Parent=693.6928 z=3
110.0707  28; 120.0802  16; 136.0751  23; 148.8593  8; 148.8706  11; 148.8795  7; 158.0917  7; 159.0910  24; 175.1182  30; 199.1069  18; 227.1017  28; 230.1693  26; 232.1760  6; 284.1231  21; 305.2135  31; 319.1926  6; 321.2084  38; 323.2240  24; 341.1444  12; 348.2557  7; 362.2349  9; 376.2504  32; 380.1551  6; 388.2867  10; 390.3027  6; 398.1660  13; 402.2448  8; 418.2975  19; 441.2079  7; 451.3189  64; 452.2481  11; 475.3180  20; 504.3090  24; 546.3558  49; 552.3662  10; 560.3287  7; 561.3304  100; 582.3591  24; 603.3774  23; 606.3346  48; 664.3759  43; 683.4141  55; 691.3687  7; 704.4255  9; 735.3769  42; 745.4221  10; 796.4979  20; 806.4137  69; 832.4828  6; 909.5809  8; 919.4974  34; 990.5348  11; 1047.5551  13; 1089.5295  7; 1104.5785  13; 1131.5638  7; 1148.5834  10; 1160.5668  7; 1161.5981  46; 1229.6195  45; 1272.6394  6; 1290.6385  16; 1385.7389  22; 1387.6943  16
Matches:
#1 [+304.2071]-AQGMPEGGGALAEGFQVR (99%)
Mods: a TMTpro tag on the N-terminus
Precursor error: +1.3 ppm
Intensity explained: 46%
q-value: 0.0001
Species: Mus musculus
Observed mass: 2078.057 Da
Fragment matches: b3 (561.33) | y7 (806.41) | y5 (606.33) | y12 (1161.60) | y6 (735.38) | y8 (919.50) | b1 (376.25) | whole tag (305.21) | y1 (175.12) | b2 (504.31) | internal PEG (284.12) | imm(F) (120.08) | y13 (1290.64) | y14 (1387.69) | y10 (1047.56) | internal PEGGG (398.17) | y11 (1104.58) | internal PEGG (341.14) | y9 (990.53) | y3 (402.24) | b9 (1089.53) | a1 (348.26) | b10 (1160.57) | y1-NH3 (158.09) | y13-H2O (1272.64)

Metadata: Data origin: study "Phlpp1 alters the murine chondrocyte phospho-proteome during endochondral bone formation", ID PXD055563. The biological source of the sample is Mus musculus. Digestion: trypsin. Instrument: Orbitrap Fusion Lumos.